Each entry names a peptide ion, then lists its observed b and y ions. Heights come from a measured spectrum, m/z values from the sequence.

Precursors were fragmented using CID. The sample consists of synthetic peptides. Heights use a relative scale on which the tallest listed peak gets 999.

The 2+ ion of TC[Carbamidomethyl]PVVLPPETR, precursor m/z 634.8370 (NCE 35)
262.086 228 b2
276.167 30 y2
300.161 9 y5(2+)
359.138 22 b3
405.209 20 y3
406.237 10 y7(2+)
458.207 112 b4
502.262 47 y4
504.298 999 y9(2+)
557.275 239 b5
584.313 68 y10(2+)
599.315 839 y5
670.359 557 b6
712.399 301 y6
767.412 33 b7
811.467 183 y7
864.465 22 b8
910.536 21 y8
993.507 50 b9
1007.588 733 y9
1094.555 25 b10

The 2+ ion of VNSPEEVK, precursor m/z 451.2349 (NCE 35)
147.113 64 y1
214.119 609 b2
246.181 182 y2
252.637 1 y4(2+)
301.151 422 b3
301.163 422 y5(2+)
344.679 78 y6(2+)
375.224 87 y3
398.203 27 b4
401.701 177 y7(2+)
504.266 31 y4
527.246 29 b5
601.319 935 y5
656.289 68 b6
688.351 999 y6
755.357 88 b7
802.394 163 y7

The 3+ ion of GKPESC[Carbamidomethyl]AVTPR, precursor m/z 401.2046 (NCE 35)
136.589 7 y2(2+)
142.092 1 b3(2+)
175.119 27 y1
186.124 379 b2
187.113 92 y3(2+)
236.648 146 y4(2+)
250.129 4 b5(2+)
272.166 229 y5(2+)
272.172 229 y2
283.176 14 b3
330.145 220 b6(2+)
352.181 50 y6(2+)
365.663 638 b7(2+)
373.219 999 y3
412.219 27 b4
415.197 247 b8(2+)
460.219 11 y8(2+)
472.288 625 y4
499.251 134 b5
508.745 346 y9(2+)
514.247 23 b10(2+)
543.325 251 y5
572.793 4 y10(2+)
659.282 63 b6
703.356 11 y6
730.319 127 b7
790.388 2 y7
829.387 17 b8
930.435 1 b9

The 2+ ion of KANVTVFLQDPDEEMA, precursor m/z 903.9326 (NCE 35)
314.182 16 b3
350.138 8 y3
413.251 76 b4
437.263 10 b8(2+)
479.181 19 y4
501.293 20 b9(2+)
514.298 76 b5
594.208 5 y5
607.332 15 b11(2+)
613.367 739 b6
664.846 20 b12(2+)
691.260 474 y6
729.367 53 b13(2+)
760.435 463 b7
793.888 515 b14(2+)
806.287 625 y7
859.409 999 b15(2+)
873.519 584 b8
934.346 279 y8
1001.578 718 b9
1047.430 426 y9
1116.605 490 b10
1194.498 762 y10
1213.658 37 b11
1293.567 80 y11
1328.684 45 b12
1394.614 97 y12
1457.727 71 b13
1493.683 22 y13
1586.770 67 b14
1607.726 6 y14
1678.763 6 y15

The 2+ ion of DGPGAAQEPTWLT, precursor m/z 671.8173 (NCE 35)
233.150 172 y2
270.108 18 b3
327.130 44 b4
398.167 193 b5
419.229 81 y3
469.204 154 b6
520.277 122 y4
597.263 917 b7
617.329 608 y5
726.305 627 b8
746.372 296 y6
823.358 68 b9
924.406 212 b10
945.468 198 y8
1016.505 36 y9
1073.526 14 y10
1110.485 999 b11
1170.579 1 y11
1223.569 135 b12
1227.600 4 y12

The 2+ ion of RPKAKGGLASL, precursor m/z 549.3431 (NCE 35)
219.134 34 y2
254.161 104 b2
290.171 23 y3
291.198 7 b5(2+)
319.708 6 b6(2+)
323.200 2 y7(2+)
348.219 10 b7(2+)
358.719 8 y8(2+)
382.256 68 b3
403.255 15 y4
404.761 237 b8(2+)
422.766 9 y9(2+)
440.280 944 b9(2+)
453.293 75 b4
460.277 41 y5
471.293 60 y10(2+)
483.796 999 b10(2+)
517.298 159 y6
581.388 167 b5
638.410 41 b6
645.393 48 y7
695.431 51 b7
716.430 30 y8
808.515 102 b8
844.525 67 y9
879.552 76 b9
941.578 106 y10
966.584 17 b10

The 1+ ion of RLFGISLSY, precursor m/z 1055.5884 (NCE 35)
382.197 14 y3
417.261 42 b3
469.229 13 y4
474.282 91 b4
582.313 18 y5
587.366 103 b5
639.335 181 y6
674.398 135 b6
786.403 28 y7
787.482 175 b7
874.515 999 b8
899.487 33 y8

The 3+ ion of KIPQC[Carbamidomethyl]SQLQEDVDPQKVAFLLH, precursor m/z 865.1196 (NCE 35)
242.186 6 b2
265.160 4 y4(2+)
269.161 70 y2
314.168 8 b5(2+)
339.239 10 b3
350.213 9 y6(2+)
382.245 79 y3
414.261 17 y7(2+)
467.298 14 b4
478.255 37 b8(2+)
478.290 37 y8(2+)
526.816 252 y9(2+)
529.313 30 y4
542.284 20 b9(2+)
584.330 90 y10(2+)
600.350 84 y5
627.328 26 b5
633.864 75 y11(2+)
664.319 44 b11(2+)
691.377 74 y12(2+)
699.419 100 y6
714.360 58 b6
755.899 44 y13(2+)
771.367 76 b13(2+)
819.893 90 b14(2+)
819.928 90 y14(2+)
827.514 192 y7
842.419 106 b7
876.470 38 y15(2+)
883.923 103 b15(2+)
940.499 24 y16(2+)
947.970 173 b16(2+)
955.503 44 b8
955.572 44 y8
984.015 45 y17(2+)
997.504 107 b17(2+)
1052.625 143 y9
1064.031 85 y18(2+)
1083.562 139 b9
1106.557 225 b19(2+)
1128.060 27 y19(2+)
1163.099 308 b20(2+)
1167.652 129 y10
1176.586 812 y20(2+)
1212.604 51 b10
1219.641 999 b21(2+)
1233.128 191 y21(2+)
1266.720 12 y11
1327.631 65 b11
1381.747 15 y12
1426.699 30 b12
1510.790 11 y13
1541.726 152 b13
1638.779 26 b14
1638.849 26 y14
1751.933 3 y15
1766.838 12 b15
1894.933 2 b16

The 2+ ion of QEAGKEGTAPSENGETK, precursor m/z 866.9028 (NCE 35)
248.160 63 y2
258.108 48 b2
329.146 37 b3
386.167 50 b4
434.225 200 y4
514.262 31 b5
548.267 434 y5
593.273 52 b12(2+)
643.305 10 b6
674.323 149 y13(2+)
677.310 154 y6
700.326 56 b7
702.834 137 y14(2+)
738.352 999 y15(2+)
743.326 83 b15(2+)
764.342 68 y7
793.850 317 b16(2+)
801.374 116 b8
802.874 117 y16(2+)
861.395 350 y8
872.411 65 b9
932.432 435 y9
1033.480 52 y10
1090.501 849 y11
1185.538 106 b12
1219.544 406 y12
1299.581 43 b13
1347.639 33 y13
1356.603 11 b14
1404.660 116 y14
1485.645 123 b15

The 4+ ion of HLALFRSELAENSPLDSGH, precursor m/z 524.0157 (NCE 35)
156.077 13 y1
208.082 3 y4(2+)
213.098 22 y2
218.139 2 b4(2+)
251.150 22 b2
264.624 11 y5(2+)
300.130 67 y3
313.151 843 y6(2+)
322.187 8 b3
356.538 73 b9(3+)
356.667 73 y7(2+)
369.724 19 b6(2+)
380.217 22 b10(3+)
413.688 42 y8(2+)
415.157 228 y4
423.231 79 b11(3+)
435.271 39 b4
461.246 66 b12(3+)
477.761 46 b8(2+)
478.209 46 y9(2+)
490.256 999 b13(3+)
504.574 191 y14(3+)
513.728 24 y10(2+)
528.241 34 y5
534.303 81 b9(2+)
553.597 6 y15(3+)
560.302 24 b15(3+)
569.822 208 b10(2+)
570.270 208 y11(2+)
582.340 13 b5
591.292 5 y16(3+)
598.644 13 b16(3+)
625.294 581 y6
627.655 22 b17(3+)
634.343 263 b11(2+)
634.791 263 y12(2+)
646.662 41 b18(3+)
652.666 8 y18(3+)
678.307 14 y13(2+)
691.365 472 b12(2+)
712.326 83 y7
734.881 814 b13(2+)
738.441 5 b6
756.358 11 y14(2+)
783.407 23 b14(2+)
825.473 2 b7
826.369 16 y8
839.949 2 b15(2+)
886.434 1 y16(2+)
897.463 2 b16(2+)
940.979 7 b17(2+)
954.516 3 b8
955.412 1 y9
969.489 1 b18(2+)
978.495 1 y18(2+)
1067.600 5 b9
1138.637 1 b10
1267.679 1 b11

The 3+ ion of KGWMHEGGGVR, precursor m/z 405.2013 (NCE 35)
166.108 10 y3(2+)
175.119 139 y1
186.124 17 b2
194.619 20 y4(2+)
223.130 14 y5(2+)
252.125 20 b4(2+)
274.187 47 y2
320.655 123 b5(2+)
356.180 112 y7(2+)
372.203 63 b3
385.176 270 b6(2+)
388.230 248 y4
413.687 44 b7(2+)
421.701 73 y8(2+)
442.198 95 b8(2+)
445.252 308 y5
470.708 117 b9(2+)
503.243 82 b4
514.740 87 y9(2+)
520.243 46 b10(2+)
543.251 999 y10(2+)
574.294 158 y6
640.302 75 b5
711.353 22 y7
769.345 3 b6
826.366 4 b7
842.394 10 y8
883.388 1 b8
940.409 6 b9

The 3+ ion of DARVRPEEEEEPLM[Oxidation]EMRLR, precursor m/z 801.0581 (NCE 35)
288.176 18 y4(2+)
288.203 18 y2
343.172 13 b3
348.201 5 b6(2+)
412.722 24 b7(2+)
426.215 12 y6(2+)
442.241 8 b4
444.304 5 y3
477.244 41 b8(2+)
482.757 10 y7(2+)
531.283 160 y8(2+)
541.765 27 b9(2+)
575.345 51 y4
595.805 73 y9(2+)
598.342 26 b5
606.286 64 b10(2+)
660.326 70 y10(2+)
670.807 129 b11(2+)
695.395 18 b6
704.387 28 y5
719.334 30 b12(2+)
724.847 92 y11(2+)
789.369 507 y12(2+)
824.437 55 b7
849.394 17 b14(2+)
851.423 17 y6
853.890 9 y13(2+)
902.416 94 y14(2+)
913.915 85 b15(2+)
953.480 40 b8
964.507 28 y7
979.435 999 b16(2+)
980.467 293 y15(2+)
1030.001 30 y16(2+)
1057.486 18 b17(2+)
1061.559 50 y8
1082.522 83 b9
1114.028 165 b18(2+)
1143.570 10 y18(2+)
1190.602 13 y9
1211.565 35 b10
1319.645 5 y10
1340.608 34 b11
1448.687 3 y11
1550.745 1 b13
1577.730 3 y12
1697.780 1 b14
1957.863 1 b16
1959.926 1 y15

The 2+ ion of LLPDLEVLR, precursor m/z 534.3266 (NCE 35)
175.119 15 y1
227.175 294 b2
258.661 1 y4(2+)
288.203 15 y2
315.203 1 y5(2+)
324.228 3 b3
372.716 1 y6(2+)
387.271 22 y3
439.255 6 b4
477.785 18 y8(2+)
516.314 55 y4
552.339 21 b5
629.398 31 y5
681.382 14 b6
744.425 22 y6
780.450 14 b7
841.478 999 y7
893.534 36 b8
954.562 3 y8

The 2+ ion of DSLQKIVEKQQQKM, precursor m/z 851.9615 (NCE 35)
278.153 56 y2
316.150 45 b3
406.212 28 y3
444.209 113 b4
457.253 10 b8(2+)
460.237 2 y7(2+)
509.771 6 y8(2+)
521.301 5 b9(2+)
534.270 55 y4
566.313 10 y9(2+)
572.304 82 b5
585.330 10 b10(2+)
630.361 58 y10(2+)
649.359 43 b11(2+)
662.329 141 y5
685.388 553 b6
713.388 76 b12(2+)
750.932 56 y12(2+)
784.456 316 b7
790.424 444 y6
794.448 999 y13(2+)
913.499 286 b8
919.467 425 y7
1018.535 654 y8
1041.594 170 b9
1131.619 476 y9
1169.652 143 b10
1259.714 180 y10
1297.711 159 b11
1387.773 12 y11
1425.770 125 b12
1500.857 1 y12